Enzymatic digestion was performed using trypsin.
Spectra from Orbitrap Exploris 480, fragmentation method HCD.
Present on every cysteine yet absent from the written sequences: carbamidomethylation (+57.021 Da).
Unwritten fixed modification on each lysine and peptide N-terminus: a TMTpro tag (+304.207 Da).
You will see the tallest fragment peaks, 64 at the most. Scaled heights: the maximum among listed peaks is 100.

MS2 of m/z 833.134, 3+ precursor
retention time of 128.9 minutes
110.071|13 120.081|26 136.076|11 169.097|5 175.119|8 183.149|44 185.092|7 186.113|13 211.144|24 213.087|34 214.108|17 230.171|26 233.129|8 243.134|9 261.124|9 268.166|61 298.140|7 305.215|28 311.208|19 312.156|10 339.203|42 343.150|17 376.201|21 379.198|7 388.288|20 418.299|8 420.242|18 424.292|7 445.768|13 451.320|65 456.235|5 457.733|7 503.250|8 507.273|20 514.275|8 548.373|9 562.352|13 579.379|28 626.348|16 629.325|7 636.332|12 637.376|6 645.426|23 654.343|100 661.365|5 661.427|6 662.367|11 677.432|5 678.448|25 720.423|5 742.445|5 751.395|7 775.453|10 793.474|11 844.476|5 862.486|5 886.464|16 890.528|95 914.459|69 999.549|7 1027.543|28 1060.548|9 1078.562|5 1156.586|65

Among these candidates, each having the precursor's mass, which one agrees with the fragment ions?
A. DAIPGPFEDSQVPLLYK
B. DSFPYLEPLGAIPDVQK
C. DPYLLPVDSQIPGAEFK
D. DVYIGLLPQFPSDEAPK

Option B.

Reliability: 99%
Fragment assignments:
451.320	y1+
579.379	y2+
678.448	y3+
793.474	y4+
890.528	y5+
445.768	y5++
420.242	b1+
507.273	b2+
654.343	b3+
751.395	b4+
914.459	b5+
1027.543	b6+
1156.586	b7+
562.352	y2-NH3+
661.427	y3-NH3+
636.332	b3-H2O+
626.348	a3+
886.464	a5+
999.549	a6+
183.149	int. PL-CO
185.092	int. PD-CO
211.144	int. PL
213.087	int. PD
233.129	int. PY-CO
243.134	int. LE
261.124	int. PY
268.166	int. PLG
312.156	int. PDV
339.203	int. PLGA
503.250	int. PYLE
120.081	immonium F
136.076	immonium Y
305.215	intact tag